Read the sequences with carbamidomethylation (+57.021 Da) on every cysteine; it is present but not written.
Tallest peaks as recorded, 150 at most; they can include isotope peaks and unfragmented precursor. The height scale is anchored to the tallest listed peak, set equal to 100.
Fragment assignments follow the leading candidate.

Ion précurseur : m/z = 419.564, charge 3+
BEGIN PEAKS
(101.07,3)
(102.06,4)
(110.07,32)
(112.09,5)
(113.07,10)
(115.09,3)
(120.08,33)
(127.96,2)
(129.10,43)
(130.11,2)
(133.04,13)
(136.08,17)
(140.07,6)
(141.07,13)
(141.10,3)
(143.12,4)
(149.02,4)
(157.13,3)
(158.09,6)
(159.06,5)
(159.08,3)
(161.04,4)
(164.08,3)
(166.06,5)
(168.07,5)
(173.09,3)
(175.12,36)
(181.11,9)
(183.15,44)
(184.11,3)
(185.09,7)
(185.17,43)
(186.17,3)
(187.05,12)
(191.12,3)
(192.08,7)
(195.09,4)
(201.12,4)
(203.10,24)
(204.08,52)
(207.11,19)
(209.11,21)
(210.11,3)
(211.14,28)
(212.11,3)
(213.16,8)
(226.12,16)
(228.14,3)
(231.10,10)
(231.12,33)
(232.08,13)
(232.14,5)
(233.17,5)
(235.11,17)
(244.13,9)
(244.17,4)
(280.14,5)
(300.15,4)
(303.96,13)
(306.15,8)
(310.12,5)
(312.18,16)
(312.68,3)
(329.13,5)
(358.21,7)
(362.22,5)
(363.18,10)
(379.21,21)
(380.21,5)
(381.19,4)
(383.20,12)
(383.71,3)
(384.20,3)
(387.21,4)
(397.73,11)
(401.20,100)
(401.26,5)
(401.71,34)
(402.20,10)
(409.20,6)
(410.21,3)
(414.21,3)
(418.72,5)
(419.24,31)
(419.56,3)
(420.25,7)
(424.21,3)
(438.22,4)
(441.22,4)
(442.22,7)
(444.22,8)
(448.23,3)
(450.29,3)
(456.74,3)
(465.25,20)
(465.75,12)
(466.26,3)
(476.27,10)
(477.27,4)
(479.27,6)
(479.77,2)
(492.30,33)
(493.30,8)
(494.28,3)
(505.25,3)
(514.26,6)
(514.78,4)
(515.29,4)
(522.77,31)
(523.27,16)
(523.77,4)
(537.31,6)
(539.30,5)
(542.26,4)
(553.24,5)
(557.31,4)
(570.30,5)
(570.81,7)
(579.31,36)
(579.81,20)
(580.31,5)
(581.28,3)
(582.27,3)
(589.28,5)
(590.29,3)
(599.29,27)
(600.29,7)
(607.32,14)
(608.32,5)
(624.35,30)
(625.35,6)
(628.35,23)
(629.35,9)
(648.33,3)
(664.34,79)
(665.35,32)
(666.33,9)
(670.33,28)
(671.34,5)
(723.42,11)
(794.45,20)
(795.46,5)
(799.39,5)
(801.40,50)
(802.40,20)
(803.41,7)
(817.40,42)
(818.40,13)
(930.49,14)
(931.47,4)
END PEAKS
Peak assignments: 175.12 -> y1, 232.14 -> y2, 379.21 -> y3, 492.30 -> y4, 607.32 -> y5, 664.34 -> y6, 801.40 -> y7, 401.20 -> y7++, 465.25 -> y8++, 522.77 -> y9++, 579.31 -> y10++, 213.16 -> b2, 383.20 -> b7++, 158.09 -> y1-NH3, 590.29 -> y5-NH3, 456.74 -> y8-NH3++, 570.30 -> y10-H2O++, 185.17 -> a2, 419.56 -> precursor+++, 310.12 -> int(HGD), 381.19 -> int(DKH), 110.07 -> imm(H), 112.09 -> imm(R-NH3), 120.08 -> imm(F), 186.17 -> a2 M+1, 380.21 -> y3 M+1, 383.71 -> b7++ M+1, 401.71 -> y7++ M+1, 402.20 -> y7++ M+2, 465.75 -> y8++ M+1, 466.26 -> y8++ M+2, 493.30 -> y4 M+1, 523.27 -> y9++ M+1, 523.77 -> y9++ M+2, 570.81 -> y10-H2O++ M+1, 579.81 -> y10++ M+1, 580.31 -> y10++ M+2, 608.32 -> y5 M+1, 665.35 -> y6 M+1, 802.40 -> y7 M+1, 803.41 -> y7 M+2
Proposed peptide: VLDKHGDIFGR 99%
PTMs: none
Theoretical neutral mass: 1255.6673 Da
Protein: Ryanodine receptor 1 (Ryr1, E9PZQ0)
Species: Mus musculus
Precursor neutral mass: 1255.670 Da
Probably mixed in: CAPLFAGTEHR (3+), giving 232.08 -> b2, 312.18 -> y2, 329.13 -> b3, 441.22 -> y3, 442.22 -> b4, 589.28 -> b5, 599.29 -> y5, 670.33 -> y6, 817.40 -> y7, 930.49 -> y8

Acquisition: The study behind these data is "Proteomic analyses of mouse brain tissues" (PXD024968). The sample material stems from Mus musculus. The proteins had been digested by trypsin. Setup: Q Exactive HF, HCD.